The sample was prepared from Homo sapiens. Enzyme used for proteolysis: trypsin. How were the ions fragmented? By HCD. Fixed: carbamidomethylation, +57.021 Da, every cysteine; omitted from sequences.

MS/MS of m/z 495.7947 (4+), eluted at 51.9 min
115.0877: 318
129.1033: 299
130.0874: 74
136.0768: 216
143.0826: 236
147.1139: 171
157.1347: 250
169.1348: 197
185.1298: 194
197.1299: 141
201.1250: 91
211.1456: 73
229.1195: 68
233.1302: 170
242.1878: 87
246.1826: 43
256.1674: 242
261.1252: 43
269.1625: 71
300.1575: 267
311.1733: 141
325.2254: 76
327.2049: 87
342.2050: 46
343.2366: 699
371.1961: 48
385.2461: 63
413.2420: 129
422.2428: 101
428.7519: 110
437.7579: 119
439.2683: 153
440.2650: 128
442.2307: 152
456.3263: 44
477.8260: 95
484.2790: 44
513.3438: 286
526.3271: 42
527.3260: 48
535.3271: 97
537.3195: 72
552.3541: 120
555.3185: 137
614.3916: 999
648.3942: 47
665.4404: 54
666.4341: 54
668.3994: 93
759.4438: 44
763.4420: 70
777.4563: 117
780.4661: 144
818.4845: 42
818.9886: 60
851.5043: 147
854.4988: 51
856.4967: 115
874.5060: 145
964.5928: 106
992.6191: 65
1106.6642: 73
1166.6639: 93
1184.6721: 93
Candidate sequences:
- AALADILKPVNPYTGLPVK (99%)
Mods: none
Precursor mass error: +2.1 ppm
Bonds covered: 16 of 18
Species: Homo sapiens
Precursor neutral mass: 1979.150 Da
Order not fixed by the main ion series: P9-V10
Assignments: a2 (115.0877); y1-H2O (129.1033); y1-NH3 (130.0874); imm(Y) (136.0768); b2 (143.0826); y1 (147.1139); int AL-CO (157.1347); int PV-CO (169.1348); int AL (185.1298); int PV (197.1299); int DI-CO (201.1250); int LP (211.1456); int DI (229.1195); int PY-CO (233.1302); int LK (242.1878); y2 (246.1826); b3 (256.1674); int PY (261.1252); int LAD (300.1575); int PVN (311.1733); y3-H2O (325.2254); b4 (327.2049); int DIL (342.2050); y3 (343.2366); int ALAD (371.1961); int LADI (413.2420); y8-H2O^2+ (428.7519); y8^2+ (437.7579); int KPVN (439.2683); b5 (442.2307); y4 (456.3263); y5 (513.3438); a6 (527.3260); b6 (555.3185); y6 (614.3916); b7 (668.3994); y7-H2O (759.4438); y7 (777.4563); y15-H2O^2+ (818.4845); y15-H2O^2+ iso1 (818.9886); y16-NH3^2+ (854.4988); y8-H2O (856.4967); y8 (874.5060); b10 (992.6191); b11 (1106.6642); y11-H2O (1166.6639); y11 (1184.6721)